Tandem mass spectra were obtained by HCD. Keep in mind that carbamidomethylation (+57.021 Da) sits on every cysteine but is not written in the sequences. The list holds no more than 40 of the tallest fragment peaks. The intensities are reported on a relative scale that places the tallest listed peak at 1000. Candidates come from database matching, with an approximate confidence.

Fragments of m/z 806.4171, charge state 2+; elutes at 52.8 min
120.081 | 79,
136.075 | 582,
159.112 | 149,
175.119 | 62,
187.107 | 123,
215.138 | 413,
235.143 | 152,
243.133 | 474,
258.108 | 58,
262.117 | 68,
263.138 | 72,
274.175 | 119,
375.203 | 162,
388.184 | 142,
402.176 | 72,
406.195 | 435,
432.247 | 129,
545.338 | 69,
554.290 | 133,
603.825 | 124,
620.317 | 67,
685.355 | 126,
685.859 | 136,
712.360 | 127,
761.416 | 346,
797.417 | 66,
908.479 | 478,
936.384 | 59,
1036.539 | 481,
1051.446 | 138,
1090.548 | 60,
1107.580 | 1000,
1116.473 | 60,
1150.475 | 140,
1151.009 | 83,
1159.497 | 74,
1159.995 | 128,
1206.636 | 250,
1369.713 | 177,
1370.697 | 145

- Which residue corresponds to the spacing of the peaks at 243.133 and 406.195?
  The interval measures 163.062 and matches tyrosine (Y), residue mass 163.063.

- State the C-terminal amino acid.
  It is arginine (R).

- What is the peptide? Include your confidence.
  EIYVAQFSEIKER (90%)

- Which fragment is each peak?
  1107.58 = y9, 136.08 = immonium Y, 1036.54 = y8, 908.48 = y7, 243.13 = b2, 406.20 = b3, 215.14 = a2, 761.42 = y6, 1206.64 = y10, 1369.71 = y11, 235.14 = internal YV-CO, 388.18 = b3-H2O, 685.86 = y11++ 13C, 554.29 = y9++, 685.36 = y11++, 603.83 = y10++, 120.08 = immonium F, 263.14 = internal YV, 545.34 = y4, 797.42 = p-H2O++, 175.12 = y1, 1090.55 = y9-NH3

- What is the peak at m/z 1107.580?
  The peak at m/z 1107.580 is y9: the last 9 residues (AQFSEIKER), charge 1+.

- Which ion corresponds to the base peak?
  The ion y9 accounts for m/z 1107.580: the last 9 residues (AQFSEIKER), charge 1+.